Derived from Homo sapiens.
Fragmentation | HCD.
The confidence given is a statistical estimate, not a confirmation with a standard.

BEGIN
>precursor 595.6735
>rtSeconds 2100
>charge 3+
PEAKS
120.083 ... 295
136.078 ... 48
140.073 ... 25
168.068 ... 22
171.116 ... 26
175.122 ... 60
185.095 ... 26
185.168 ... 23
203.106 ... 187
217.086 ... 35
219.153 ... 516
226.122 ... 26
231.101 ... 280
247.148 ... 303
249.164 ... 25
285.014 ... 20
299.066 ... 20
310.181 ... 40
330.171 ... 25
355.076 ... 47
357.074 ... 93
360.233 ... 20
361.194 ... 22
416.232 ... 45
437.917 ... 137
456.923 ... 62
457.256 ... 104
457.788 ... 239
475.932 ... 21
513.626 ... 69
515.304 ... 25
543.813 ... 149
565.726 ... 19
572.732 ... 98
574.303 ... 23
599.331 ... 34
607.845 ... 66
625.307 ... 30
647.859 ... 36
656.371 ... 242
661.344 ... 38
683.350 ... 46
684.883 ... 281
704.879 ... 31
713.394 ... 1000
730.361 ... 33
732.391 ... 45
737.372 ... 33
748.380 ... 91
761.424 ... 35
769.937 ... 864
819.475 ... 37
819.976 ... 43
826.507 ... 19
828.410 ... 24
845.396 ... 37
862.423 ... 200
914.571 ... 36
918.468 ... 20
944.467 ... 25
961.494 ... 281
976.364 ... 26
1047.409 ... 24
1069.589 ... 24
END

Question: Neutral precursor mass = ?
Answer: It comes to 1783.999 Da, via (m/z − 1.00728) × 3.

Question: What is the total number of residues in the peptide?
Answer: Number of residues: 18.

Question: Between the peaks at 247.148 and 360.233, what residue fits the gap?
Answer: The match is leucine or isoleucine (L/I): gap 113.085, residue mass 113.084.

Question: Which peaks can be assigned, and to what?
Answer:
m/z 120.083: imm F
m/z 219.153: a2
m/z 247.148: b2
m/z 360.233: b3
m/z 457.788: y9^2
m/z 475.932: y15^3
m/z 513.626: y16^3
m/z 515.304: y10^2
m/z 543.813: y11^2
m/z 599.331: y12-NH3^2
m/z 607.845: y12^2
m/z 647.859: y13-NH3^2
m/z 656.371: y13^2
m/z 684.883: y14^2
m/z 704.879: y15-NH3^2
m/z 713.394: y15^2
m/z 761.424: y16-NH3^2
m/z 769.937: y16^2
m/z 819.475: y17^2
m/z 819.976: y17^2 iso1
m/z 826.507: y8-NH3
m/z 914.571: y9
m/z 1069.589: y11-NH3

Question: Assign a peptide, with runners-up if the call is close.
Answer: FVIGGPQGDAGVTGRKII
How sure: confident